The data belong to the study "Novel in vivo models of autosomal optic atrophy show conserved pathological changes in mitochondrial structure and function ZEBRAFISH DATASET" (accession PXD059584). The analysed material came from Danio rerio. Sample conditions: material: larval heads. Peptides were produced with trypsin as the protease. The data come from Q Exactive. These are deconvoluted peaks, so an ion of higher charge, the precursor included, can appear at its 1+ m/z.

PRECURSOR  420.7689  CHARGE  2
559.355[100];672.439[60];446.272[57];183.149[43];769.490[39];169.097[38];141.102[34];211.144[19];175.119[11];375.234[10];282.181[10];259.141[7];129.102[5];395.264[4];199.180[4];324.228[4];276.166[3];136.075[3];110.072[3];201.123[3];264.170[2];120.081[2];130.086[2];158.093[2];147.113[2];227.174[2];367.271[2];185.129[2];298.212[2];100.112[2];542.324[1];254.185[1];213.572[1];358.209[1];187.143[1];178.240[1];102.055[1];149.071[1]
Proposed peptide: APILAVTR
Posterior probability: 99%
Modifications: none | Monoisotopic mass: 839.5229 Da | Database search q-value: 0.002 | From protein: Pyruvate kinase PKM isoform X1 (pkma, A0AC58HSQ6) | Protein's organism: Danio rerio | Observed mass: 839.523 Da
Assigned peaks: 141.102 is a2, 158.093 is y1-NH3, 169.097 is b2, 175.119 is y1, 183.149 is internal-PI-CO, 185.129 is internal-LA, 199.180 is internal-IL-CO, 201.123 is internal-VT, 211.144 is internal-PI, 227.174 is internal-IL, 254.185 is a3, 259.141 is y2-NH3, 264.170 is b3-H2O, 276.166 is y2, 282.181 is b3, 298.212 is internal-ILA, 324.228 is internal-PIL, 358.209 is y3-NH3, 367.271 is a4, 375.234 is y3, 395.264 is b4, 446.272 is y4, 542.324 is y5-NH3, 559.355 is y5, 672.439 is y6, 769.490 is y7